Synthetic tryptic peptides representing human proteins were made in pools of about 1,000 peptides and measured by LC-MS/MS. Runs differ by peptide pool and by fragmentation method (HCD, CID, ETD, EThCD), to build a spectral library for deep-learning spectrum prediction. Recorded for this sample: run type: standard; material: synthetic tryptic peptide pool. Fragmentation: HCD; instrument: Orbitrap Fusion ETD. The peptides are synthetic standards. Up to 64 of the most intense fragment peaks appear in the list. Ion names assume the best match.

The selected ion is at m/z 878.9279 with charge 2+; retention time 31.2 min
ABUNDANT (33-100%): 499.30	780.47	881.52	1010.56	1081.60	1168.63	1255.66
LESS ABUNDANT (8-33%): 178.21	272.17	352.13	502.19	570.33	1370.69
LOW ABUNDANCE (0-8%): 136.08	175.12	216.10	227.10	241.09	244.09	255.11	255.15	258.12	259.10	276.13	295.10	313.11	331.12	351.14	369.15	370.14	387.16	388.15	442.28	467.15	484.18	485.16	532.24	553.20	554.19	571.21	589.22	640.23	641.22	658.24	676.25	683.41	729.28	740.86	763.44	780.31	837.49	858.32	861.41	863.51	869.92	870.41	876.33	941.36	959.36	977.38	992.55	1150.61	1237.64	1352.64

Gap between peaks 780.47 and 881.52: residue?
The difference is 101.05, which corresponds to threonine (T), residue mass 101.05.

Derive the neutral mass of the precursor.
The value is 1755.841 Da, the product of (m/z − 1.00728) and 2.

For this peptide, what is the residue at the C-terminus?
R = arginine.

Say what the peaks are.
y1 = 175.12, int. SQ = 216.10, b4-H2O = 241.09, int. QD = 244.09, y2-NH3 = 255.15, b4 = 259.10, y2 = 272.17, int. SQD-H2O = 313.11, int. SQD = 331.12, b5-H2O = 369.15, b5-NH3 = 370.14, b5 = 387.16, int. GSQD = 388.15, y4 = 442.28, b6-H2O = 484.18, b6-NH3 = 485.16, y5 = 499.30, b6 = 502.19, y6 = 570.33, b7-H2O = 571.21, b7 = 589.22, b8-H2O = 658.24, b8 = 676.25, b9-H2O = 729.28, y15-H2O^2+ = 740.86, y8-NH3 = 763.44, y8 = 780.47, b10-H2O = 858.32, y9-H2O = 863.51, precursor-H2O^2+ = 869.92, precursor-NH3^2+ = 870.41, b10 = 876.33, y9 = 881.52, b11-H2O = 959.36, b11 = 977.38, y10-H2O = 992.55, y10 = 1010.56, y11 = 1081.60, y12 = 1168.63, y13-H2O = 1237.64, y13 = 1255.66, y14 = 1370.69

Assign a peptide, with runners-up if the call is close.
GGGSQDSSAETPLAGGLPR
Assignment confidence: very high
Other contenders: none in contention

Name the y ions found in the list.
y1, y2, y4, y5, y6, y8, y9, y10, y11, y12, y13 and y14.

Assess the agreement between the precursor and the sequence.
The theoretical m/z is 878.9267, which gives an error of +1.4 ppm.